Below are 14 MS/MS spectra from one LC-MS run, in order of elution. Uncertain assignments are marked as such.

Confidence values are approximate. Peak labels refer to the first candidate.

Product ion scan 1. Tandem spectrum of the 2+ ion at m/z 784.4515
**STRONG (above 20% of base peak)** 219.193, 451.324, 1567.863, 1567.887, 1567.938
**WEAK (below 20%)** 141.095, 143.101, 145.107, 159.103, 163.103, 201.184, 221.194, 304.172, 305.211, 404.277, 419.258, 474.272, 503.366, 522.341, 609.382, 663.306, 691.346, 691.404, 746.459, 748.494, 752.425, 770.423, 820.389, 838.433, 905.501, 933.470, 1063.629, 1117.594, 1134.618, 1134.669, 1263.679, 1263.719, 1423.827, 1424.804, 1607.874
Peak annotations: 451.324 [y1], 522.341 [y2], 1063.629 [y7], 1134.669 [y8], 691.346 [b4], 820.389 [b5], 933.470 [b6], 1117.594 [b8], 305.211 [tag ion]
Sequences that fit: {"[+304.2054]-EAGEEIIAK[+304.2054]": 0.90}
Elemental formula: C55[13C]14H118N16[15N]2O22; Intensity explained: 16%; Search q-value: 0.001; Source protein: Alpha-1,4 glucan phosphorylase (Ahy_B10g105641, A0A444X8G9)

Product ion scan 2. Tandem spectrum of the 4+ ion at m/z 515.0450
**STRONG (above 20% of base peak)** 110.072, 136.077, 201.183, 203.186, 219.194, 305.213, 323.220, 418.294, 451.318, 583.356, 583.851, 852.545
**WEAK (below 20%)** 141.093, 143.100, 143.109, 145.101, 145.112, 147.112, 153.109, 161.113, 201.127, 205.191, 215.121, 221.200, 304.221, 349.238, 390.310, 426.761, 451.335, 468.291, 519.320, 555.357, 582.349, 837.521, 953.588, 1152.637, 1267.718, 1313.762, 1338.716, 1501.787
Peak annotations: 451.318 [y1], 418.294 [b1], 1152.637 [b7], 390.310 [a1], 136.077 [immonium Y], 305.213 [tag ion]
Sequences that fit: {"[+304.2054]-LYIEESINPSVGK[+304.2054]": 0.50}

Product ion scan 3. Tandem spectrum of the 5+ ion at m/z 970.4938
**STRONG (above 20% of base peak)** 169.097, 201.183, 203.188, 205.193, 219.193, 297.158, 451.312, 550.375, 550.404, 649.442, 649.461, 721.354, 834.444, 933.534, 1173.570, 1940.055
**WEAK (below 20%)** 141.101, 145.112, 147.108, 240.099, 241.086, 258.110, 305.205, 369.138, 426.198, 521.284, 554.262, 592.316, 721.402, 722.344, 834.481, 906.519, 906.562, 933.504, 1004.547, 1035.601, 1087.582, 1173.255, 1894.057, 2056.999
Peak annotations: 451.312 [y1], 550.375 [y2], 649.461 [y3], 906.562 [y5], 1035.601 [y6], 521.284 [b2], 592.316 [b3], 721.354 [b4], 834.444 [b5], 933.534 [b6], 1004.547 [b7], 1894.057 [b12], 1173.255 [b26+++], 1087.582 [b8-H2O], 426.198 [internal EPAQ]
Sequences that fit: {"[+304.2054]-SEAELVATQLDK[+304.2054]PEPEEETTREEPAEPAQEQEVVK[+304.2054]": 0.90}
Elemental formula: C187[13C]21H339N52[15N]3O76; Intensity explained: 49%; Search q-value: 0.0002

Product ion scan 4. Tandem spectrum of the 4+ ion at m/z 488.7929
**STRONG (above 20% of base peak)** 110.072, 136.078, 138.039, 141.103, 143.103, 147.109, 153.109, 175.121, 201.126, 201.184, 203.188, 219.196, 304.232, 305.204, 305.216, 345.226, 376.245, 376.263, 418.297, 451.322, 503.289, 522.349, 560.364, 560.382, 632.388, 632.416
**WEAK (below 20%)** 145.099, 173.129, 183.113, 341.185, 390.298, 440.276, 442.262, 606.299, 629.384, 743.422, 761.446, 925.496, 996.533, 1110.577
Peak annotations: 451.322 [y1], 522.349 [y2], 418.297 [b1], 632.388 [b3], 761.446 [y4-NH3], 390.298 [a1]
Sequences that fit: {"[+304.2054]-LVDIGTVTAQQAK[+304.2054]": 0.90}
Elemental formula: C72[13C]14H150N22[15N]2O26; Intensity explained: 23%; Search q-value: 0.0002; Source protein: NADH dehydrogenase [ubiquinone] iron-sulfur protein 2 (nad7, A0A8F2YV05)

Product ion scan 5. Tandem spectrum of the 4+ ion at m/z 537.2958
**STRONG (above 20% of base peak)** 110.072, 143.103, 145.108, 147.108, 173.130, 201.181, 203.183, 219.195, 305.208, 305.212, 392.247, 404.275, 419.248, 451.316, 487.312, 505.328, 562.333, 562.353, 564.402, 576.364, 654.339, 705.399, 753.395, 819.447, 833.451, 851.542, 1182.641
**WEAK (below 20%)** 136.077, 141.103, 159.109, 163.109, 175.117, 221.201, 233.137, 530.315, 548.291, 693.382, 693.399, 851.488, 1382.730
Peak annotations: 451.316 [y1], 851.542 [y4], 1182.641 [y7], 404.275 [b1], 505.328 [b2], 562.353 [b3], 693.399 [b4], 487.312 [b2-H2O], 833.451 [b6-H2O], 305.212 [tag ion]
Sequences that fit: {"[+304.2054]-VTGMASISEDPFRK[+304.2054]": 0.99}
Elemental formula: C80[13C]14H156N24[15N]2O28S; Intensity explained: 34%; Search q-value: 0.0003

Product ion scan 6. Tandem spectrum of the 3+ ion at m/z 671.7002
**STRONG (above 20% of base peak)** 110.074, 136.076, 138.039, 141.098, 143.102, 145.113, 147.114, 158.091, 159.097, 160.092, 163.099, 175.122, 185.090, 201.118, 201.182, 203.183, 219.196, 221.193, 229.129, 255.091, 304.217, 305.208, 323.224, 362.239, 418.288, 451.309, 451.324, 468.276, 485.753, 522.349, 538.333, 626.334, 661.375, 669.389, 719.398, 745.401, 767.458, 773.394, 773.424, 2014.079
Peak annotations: 451.324 [y1], 669.389 [y3], 418.288 [b1], 661.375 [b4]
Sequences that fit: {"[+304.2054]-IGGEGLSANLAGMSK[+304.2054]": 0.90}
Elemental formula: C72[13C]14H149N23[15N]2O27S; Intensity explained: 10%; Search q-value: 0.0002

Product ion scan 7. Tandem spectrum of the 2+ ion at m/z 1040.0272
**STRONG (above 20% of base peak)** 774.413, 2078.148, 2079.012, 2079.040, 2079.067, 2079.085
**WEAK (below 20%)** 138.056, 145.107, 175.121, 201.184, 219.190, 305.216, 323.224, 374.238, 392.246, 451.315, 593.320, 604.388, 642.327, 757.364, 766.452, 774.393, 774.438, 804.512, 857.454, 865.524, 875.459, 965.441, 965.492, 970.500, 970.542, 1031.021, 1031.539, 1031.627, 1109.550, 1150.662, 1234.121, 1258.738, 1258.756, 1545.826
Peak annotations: 175.121 [y1], 774.413 [y6], 875.459 [y7], 1109.550 [y9], 392.246 [b1], 970.500 [b6], 857.454 [y7-H2O], 1031.021 [p-H2O++], 1031.539 [p-NH3++], 2079.067 [p]
Sequences that fit: {"[+304.2054]-SYSTNLAYTPPEYLR": 0.90}
Elemental formula: C88[13C]7H143N22[15N]O29; Intensity explained: 28%; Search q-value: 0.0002

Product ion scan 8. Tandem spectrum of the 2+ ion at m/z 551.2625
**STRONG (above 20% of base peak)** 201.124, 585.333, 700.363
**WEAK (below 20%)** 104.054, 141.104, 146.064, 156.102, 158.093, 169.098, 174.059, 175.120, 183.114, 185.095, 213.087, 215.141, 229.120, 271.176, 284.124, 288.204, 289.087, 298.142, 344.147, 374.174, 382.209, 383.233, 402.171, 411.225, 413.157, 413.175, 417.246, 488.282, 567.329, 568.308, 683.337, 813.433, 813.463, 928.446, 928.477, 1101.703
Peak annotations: 175.120 [y1], 288.204 [y2], 417.246 [y3], 488.282 [y4], 585.333 [y5], 700.363 [y6], 928.477 [y8], 174.059 [b1], 289.087 [b2], 402.171 [b3], 158.093 [y1-NH3], 271.176 [y2-NH3], 567.329 [y5-H2O], 568.308 [y5-NH3], 683.337 [y6-NH3], 146.064 [a1], 374.174 [a3], 141.104 [internal PA-CO], 169.098 [internal PA], 201.124 [internal DI-CO], 213.087 [internal DP], 229.120 [internal DI], 284.124 [internal DPA], 298.142 [internal PAE], 344.147 [internal DID], 411.225 [internal PAEL], 104.054 [immonium M]
Sequences that fit: {"[+42.0106]-MDIDPAELR": 0.99}
Elemental formula: C46H76N12O17S; Intensity explained: 94%; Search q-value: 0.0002; Source protein: Uncharacterized protein (Ahy_A06g026658, A0A444YHD0)

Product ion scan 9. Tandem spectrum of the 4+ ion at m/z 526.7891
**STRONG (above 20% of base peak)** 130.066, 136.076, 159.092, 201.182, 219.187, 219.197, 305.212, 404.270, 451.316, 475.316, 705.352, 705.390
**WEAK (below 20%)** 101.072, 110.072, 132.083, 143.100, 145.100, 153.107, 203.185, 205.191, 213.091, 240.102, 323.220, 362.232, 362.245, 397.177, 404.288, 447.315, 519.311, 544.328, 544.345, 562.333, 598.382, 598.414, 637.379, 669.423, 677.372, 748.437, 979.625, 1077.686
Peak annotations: 451.316 [y1], 598.382 [y2], 669.423 [y3], 362.232 [b1], 475.316 [b2], 101.072 [immonium Q], 159.092 [immonium W], 305.212 [tag ion]
Sequences that fit: {"[+304.2054]-GISLTEEQWSAFK[+304.2054]": 0.90}
Elemental formula: C82[13C]14H150N22[15N]2O28; Intensity explained: 30%; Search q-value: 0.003; Source protein: DEK-C domain-containing protein (Ahy_A03g013378, A0A445DVC6)

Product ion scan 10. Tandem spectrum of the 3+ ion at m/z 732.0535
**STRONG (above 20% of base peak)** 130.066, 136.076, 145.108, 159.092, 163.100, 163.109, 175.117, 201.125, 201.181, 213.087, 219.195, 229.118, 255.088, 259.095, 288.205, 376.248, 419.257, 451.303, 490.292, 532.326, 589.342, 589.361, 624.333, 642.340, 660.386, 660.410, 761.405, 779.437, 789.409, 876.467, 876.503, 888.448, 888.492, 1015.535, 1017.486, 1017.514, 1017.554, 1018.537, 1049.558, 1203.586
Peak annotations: 175.117 [y1], 376.248 [b1], 490.292 [b2], 589.361 [b3], 1015.535 [b7-H2O]
Sequences that fit: {"[+304.2054]-ANVLDESLNGLSFQINR": 0.90}
Elemental formula: C88[13C]7H156N27[15N]O31; Intensity explained: 11%; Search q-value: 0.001; Source protein: Cyclic phosphodiesterase (Ahy_B03g061660, A0A444ZRF3)

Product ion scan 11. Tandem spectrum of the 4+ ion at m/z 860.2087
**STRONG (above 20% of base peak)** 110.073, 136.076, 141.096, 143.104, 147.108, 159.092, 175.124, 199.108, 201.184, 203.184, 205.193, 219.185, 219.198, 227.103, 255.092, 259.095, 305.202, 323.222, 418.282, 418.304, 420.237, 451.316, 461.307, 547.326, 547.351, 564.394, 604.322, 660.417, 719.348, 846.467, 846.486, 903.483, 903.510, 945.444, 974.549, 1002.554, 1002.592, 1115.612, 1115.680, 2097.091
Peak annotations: 451.316 [y1], 564.394 [y2], 2097.091 [y17], 418.304 [b1], 660.417 [b3], 846.486 [b5], 903.510 [b6], 1002.592 [b7], 1115.680 [b8], 110.073 [immonium H], 159.092 [immonium W]
Sequences that fit: {"[+304.2054]-LEIADGVIPEPLGGAHADPSWTSQQIK[+304.2054]": 0.90}
Elemental formula: C140[13C]14H245N39[15N]2O47; Intensity explained: 33%; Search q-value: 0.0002

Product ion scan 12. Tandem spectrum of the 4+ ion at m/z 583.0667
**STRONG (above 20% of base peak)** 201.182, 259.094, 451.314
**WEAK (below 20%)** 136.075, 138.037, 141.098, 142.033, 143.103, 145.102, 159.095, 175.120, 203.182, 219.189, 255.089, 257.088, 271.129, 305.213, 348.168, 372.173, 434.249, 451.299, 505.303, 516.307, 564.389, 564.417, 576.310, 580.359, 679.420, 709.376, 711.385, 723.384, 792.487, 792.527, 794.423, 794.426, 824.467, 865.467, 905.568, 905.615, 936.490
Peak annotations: 451.314 [y1], 580.359 [y2], 711.385 [y3], 824.467 [y4], 434.249 [b1], 723.384 [b4], 794.426 [b5], 865.467 [b6], 936.490 [b7]
Sequences that fit: {"[+304.2054]-EAAFAAAVLGDNALMEK[+304.2054]": 0.90}
Elemental formula: C89[13C]14H169N25[15N]2O31S; Intensity explained: 18%; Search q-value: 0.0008

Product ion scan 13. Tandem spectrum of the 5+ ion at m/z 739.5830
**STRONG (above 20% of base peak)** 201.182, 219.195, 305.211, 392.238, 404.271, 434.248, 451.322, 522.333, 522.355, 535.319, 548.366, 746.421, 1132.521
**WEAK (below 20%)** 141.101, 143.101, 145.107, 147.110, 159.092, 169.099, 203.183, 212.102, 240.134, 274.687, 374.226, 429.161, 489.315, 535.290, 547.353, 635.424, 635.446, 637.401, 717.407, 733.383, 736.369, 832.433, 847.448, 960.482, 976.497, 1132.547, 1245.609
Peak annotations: 451.322 [y1], 522.355 [y2], 635.446 [y3], 832.433 [y14++], 535.319 [b2], 746.421 [b4], 847.448 [b5], 240.134 [internal PAA], 305.211 [tag ion]
Sequences that fit: {"[+304.2054]-VMPNTPAAVGEAASVMSLGGAATEEDANLIAK[+304.2054]": 0.60}

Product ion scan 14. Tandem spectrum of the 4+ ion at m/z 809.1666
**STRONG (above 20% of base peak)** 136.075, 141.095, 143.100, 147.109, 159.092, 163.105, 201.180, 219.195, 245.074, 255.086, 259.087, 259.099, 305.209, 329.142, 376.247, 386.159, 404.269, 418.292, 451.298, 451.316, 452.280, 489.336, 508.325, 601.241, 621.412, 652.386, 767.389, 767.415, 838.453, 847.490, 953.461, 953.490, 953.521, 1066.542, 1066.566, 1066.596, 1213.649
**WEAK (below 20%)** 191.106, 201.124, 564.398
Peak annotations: 451.316 [y1], 564.398 [y2], 621.412 [y3], 1213.649 [y7], 376.247 [b1], 489.336 [b2], 652.386 [b3], 767.415 [b4], 838.453 [b5], 953.490 [b6], 1066.566 [b7], 847.490 [y5-NH3], 245.074 [internal DE], 136.075 [immonium Y], 159.092 [immonium W], 305.209 [tag ion]
Sequences that fit: {"[+304.2054]-ALYDADLLDEENILQWYQDGLK[+304.2054]": 0.99}
Elemental formula: C133[13C]14H225N33[15N]2O46; Intensity explained: 50%; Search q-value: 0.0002

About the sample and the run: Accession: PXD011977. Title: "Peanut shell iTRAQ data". The specimen is from Arachis hypogaea. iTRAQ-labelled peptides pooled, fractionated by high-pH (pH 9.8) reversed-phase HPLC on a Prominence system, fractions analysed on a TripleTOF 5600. Sample details: run type: fraction series; material: shell; extract: high-pH reversed-phase peptide fraction; itraq channels: mixed treatment conditions. Cleaved with trypsin. MS used: TripleTOF 5600.